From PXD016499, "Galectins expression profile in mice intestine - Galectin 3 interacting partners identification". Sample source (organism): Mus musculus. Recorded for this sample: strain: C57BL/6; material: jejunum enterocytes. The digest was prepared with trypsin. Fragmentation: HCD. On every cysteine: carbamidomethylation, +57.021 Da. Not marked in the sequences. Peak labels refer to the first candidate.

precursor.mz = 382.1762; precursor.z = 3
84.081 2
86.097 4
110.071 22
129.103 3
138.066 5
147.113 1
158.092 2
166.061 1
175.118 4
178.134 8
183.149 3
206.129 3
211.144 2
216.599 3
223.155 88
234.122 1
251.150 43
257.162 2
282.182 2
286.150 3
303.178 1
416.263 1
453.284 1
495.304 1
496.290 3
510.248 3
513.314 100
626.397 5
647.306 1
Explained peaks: y1 (175.12); y4 (510.25); y5 (647.31); y1-NH3 (158.09); imm. L/I (86.10); imm. H (110.07)
Candidate peptides:
  SCHLHGFMR: 0.90
PTMs: only the fixed ones | Molecular formula: C48H73N17O12S2 | Monoisotopic mass: 1143.5066 Da | Mass error: +0.1 ppm | Bond coverage: 3 of 8 | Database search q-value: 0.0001 | Source protein: GTPase IMAP family member GIMD1 (Gimd1, E9PW74) | Organism: Mus musculus
Probable co-eluting peptide: HIPIAGR, 2+, precursor 382.23. Ions: b2 (251.15); y3 (303.18); y4 (416.26); y5 (513.31); y6 (626.40)